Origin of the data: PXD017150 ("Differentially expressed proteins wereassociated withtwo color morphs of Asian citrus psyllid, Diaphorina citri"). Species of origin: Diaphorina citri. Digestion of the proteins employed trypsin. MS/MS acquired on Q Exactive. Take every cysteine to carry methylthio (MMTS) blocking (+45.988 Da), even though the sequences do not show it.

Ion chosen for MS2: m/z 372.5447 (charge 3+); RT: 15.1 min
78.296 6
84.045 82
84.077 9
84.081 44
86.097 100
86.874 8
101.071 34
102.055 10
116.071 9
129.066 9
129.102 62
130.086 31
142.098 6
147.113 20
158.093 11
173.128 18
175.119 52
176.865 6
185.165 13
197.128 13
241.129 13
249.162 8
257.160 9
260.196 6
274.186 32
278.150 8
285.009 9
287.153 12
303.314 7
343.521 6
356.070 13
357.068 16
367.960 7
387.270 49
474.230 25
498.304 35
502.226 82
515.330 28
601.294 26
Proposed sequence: TRDEVQIVR (almost certain)
Modified residues: none | Error: +2.5 ppm | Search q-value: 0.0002 | Protein match: Probable pyruvate dehydrogenase E1 component subunit alpha, mitochondrial (LOC103511856, A0A3Q0IYK2) | Position in protein: 161-169 | Protein's organism: Diaphorina citri | Precursor neutral mass: 1114.612 Da | Residues the ladder does not order: T1-E4
Assigned peaks:
175.119	y1
274.186	y2
387.270	y3
515.330	y4
502.226	b4
601.294	b5
158.093	y1-NH3
257.160	y2-NH3
498.304	y4-NH3
241.129	b2-NH3
474.230	a4
84.045	immonium E-H2O
86.097	immonium L/I
101.071	immonium Q
102.055	immonium E